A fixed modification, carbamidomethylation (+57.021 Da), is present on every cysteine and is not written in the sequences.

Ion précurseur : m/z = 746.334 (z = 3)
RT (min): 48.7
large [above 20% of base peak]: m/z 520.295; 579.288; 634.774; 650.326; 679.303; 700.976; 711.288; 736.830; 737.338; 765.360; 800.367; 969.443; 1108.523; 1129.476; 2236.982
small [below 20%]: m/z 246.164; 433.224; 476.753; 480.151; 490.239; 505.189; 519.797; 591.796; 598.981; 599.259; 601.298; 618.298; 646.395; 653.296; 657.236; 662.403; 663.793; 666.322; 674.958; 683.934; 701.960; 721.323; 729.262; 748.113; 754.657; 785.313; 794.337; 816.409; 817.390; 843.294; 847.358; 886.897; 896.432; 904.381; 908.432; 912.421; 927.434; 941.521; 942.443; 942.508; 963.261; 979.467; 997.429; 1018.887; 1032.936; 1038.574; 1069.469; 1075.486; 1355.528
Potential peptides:
- VDLDKSSAYECGFDAFGEAR - 0.90
Elemental formula: C96H141N25O35S
Source protein: NADH-ubiquinone oxidoreductase chain 3 (CHLRE_08g378900v5, Q6V502)
Protein positions: 196-215
Organism: Chlamydomonas reinhardtii
Precursor neutral mass: 2235.980 Da
Peaks accounted for: 579.288 y5, 650.326 y6 +A, 765.360 y7 +D, 912.421 y8 +F, 969.443 y9 +G, 1129.476 y10 +C, 711.288 y12^2+ +YE, 1069.469 y19^2+, 816.409 b8, 979.467 b9 +Y, 490.239 b9^2+, 1108.523 b10 +E, 634.774 b11^2+ +C, 736.830 b13^2+ +GF, 794.337 b14^2+ +D, 2236.982 p, 737.338 b13^2+ isotope

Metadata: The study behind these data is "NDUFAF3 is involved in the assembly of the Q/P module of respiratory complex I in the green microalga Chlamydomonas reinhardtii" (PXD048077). This one is from Chlamydomonas reinhardtii. The peptides come from proteins digested with trypsin. Data acquired on Q Exactive.